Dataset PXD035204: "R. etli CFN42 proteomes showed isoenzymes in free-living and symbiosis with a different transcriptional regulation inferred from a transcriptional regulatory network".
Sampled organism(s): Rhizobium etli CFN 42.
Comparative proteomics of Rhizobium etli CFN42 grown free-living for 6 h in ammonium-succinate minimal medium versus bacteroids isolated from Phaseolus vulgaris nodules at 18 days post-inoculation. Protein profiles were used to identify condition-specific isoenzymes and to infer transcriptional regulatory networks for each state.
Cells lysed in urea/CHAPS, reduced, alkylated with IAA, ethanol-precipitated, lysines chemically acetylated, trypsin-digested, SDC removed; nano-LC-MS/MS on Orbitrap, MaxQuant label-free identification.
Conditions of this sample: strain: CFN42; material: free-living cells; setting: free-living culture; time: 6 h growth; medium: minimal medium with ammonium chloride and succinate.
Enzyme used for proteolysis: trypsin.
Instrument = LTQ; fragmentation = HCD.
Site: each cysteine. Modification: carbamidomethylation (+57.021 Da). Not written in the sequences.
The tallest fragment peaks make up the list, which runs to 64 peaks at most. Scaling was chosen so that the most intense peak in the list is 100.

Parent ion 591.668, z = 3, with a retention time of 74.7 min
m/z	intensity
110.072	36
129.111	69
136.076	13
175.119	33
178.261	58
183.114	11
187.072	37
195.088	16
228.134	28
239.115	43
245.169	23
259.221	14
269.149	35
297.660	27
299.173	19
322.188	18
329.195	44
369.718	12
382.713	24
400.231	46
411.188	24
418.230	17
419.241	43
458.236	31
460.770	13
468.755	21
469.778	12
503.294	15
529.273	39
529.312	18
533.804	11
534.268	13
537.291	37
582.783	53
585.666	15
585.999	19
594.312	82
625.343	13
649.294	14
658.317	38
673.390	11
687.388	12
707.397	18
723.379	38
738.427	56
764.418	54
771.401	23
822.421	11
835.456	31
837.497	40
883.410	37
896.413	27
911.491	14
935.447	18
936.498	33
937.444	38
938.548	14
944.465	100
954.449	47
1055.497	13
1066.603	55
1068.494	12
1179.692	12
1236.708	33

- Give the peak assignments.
  - y(1) +R, 175.119
- y(3) +PG, 329.195
- y(4) +A, 400.231
- y(5) +H, 537.291
- y(5) 2+, 269.149
- y(6) +G, 594.312
- y(6) 2+, 297.660
- y(7) +L, 707.397
- y(8) +G, 764.418
- y(8) 2+, 382.713
- y(9) +A, 835.456
- y(9) 2+, 418.230
- y(10) +T, 936.498
- y(10) 2+, 468.755
- b(6), 625.343
- b(7) +L, 738.427
- b(7) 2+, 369.718
- b(8) +V, 837.497
- b(9) +T, 938.548
- b(9) 2+, 469.778
- b(11) +AG, 1066.603
- b(11) 2+, 533.804
- b(12) +L, 1179.692
- b(13) +G, 1236.708
- b(14) 2+ +H, 687.388
- b(9)-H2O 2+, 460.770
- precursor-H2O 3+, 585.666
- precursor-NH3 3+, 585.999
- int. GH, 195.088
- H immonium, 110.072

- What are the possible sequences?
  GSNRPLLVTAGLGHAPGR
Estimated confidence: confident
Probable co-eluting peptide: LNACGYSLGAR, charge 2, m/z 591.29; its peaks: b(2) 228.134, b(3) 299.173, y(5) 503.294, y(7) 723.379, y(8) 883.410, y(9) 954.449, y(10) 1068.494